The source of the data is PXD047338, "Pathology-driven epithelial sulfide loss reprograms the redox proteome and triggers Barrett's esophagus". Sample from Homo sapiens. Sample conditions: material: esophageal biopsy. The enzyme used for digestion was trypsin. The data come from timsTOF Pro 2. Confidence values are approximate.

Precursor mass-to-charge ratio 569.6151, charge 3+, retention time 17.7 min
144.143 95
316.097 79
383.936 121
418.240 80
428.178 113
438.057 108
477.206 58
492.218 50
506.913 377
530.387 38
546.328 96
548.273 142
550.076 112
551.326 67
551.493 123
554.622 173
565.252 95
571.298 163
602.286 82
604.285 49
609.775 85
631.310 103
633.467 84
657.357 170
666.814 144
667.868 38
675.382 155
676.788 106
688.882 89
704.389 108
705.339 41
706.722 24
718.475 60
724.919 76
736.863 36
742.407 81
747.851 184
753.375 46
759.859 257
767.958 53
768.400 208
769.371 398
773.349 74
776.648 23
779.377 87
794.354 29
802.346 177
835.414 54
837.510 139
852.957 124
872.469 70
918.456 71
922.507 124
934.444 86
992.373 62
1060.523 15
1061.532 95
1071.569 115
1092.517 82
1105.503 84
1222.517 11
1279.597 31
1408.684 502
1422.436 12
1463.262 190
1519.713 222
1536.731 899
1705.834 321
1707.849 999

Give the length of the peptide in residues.
Residue count: 15.

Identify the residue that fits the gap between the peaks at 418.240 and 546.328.
The residue matching the gap of 128.088 is lysine (K), residue mass 128.095.

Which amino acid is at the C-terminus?
Lysine (K).

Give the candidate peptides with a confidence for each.
AVESLM(+15.99)AANEEKDRK
Chance of being right: 99%

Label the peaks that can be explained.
{"y3": 418.240, "y4": 546.328, "y10^2": 604.285, "y5-18": 657.357, "y5": 675.382, "y13-18^2": 759.859, "y7": 918.456, "y9": 1060.523, "y13-17": 1519.713, "y13": 1536.731}

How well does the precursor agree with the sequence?
Using the theoretical m/z of 569.6174, one obtains an error of -4.1 ppm.